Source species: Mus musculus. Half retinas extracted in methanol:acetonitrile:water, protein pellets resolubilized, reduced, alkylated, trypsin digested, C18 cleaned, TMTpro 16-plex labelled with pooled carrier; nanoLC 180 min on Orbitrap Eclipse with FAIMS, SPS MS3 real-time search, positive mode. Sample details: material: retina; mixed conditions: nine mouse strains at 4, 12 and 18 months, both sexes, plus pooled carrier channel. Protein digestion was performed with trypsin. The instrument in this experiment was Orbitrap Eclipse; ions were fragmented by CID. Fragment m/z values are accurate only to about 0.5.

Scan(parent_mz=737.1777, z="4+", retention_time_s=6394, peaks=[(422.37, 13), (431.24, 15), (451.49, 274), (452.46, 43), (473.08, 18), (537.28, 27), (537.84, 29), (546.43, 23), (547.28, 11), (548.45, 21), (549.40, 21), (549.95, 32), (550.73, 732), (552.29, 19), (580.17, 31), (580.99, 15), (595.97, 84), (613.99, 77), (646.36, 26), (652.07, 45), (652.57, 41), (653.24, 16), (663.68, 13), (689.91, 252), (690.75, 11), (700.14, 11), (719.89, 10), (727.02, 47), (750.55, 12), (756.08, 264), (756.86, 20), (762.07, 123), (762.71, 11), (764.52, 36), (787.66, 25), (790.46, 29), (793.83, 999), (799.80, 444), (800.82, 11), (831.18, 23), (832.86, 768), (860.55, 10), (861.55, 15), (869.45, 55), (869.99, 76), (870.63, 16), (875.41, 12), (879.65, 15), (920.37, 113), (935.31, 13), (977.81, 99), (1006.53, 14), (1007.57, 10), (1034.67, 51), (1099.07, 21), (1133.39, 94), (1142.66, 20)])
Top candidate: (tmtpro)-ELNTVTEVDK(tmtpro)TDLESLVK(tmtpro)
Estimated probability: 0.99
Monoisotopic mass: 2944.6790 Da
Explained intensity: 14%
Cleavages seen: 3 of 17
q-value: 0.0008
Source protein: Prominin-1 (Prom1, O54990)
Residues: 342-359
Protein's organism: Mus musculus
Precursor neutral mass: 2944.682 Da
Matched peaks: y1 = 451.49, b11^2+ = 920.37, b12^2+ = 977.81, y3-17 = 646.36, b8^2+ or y8-18^2+ = 595.97, b15-18^2+ or b15-17^2+ = 1133.39, y1 13C = 452.46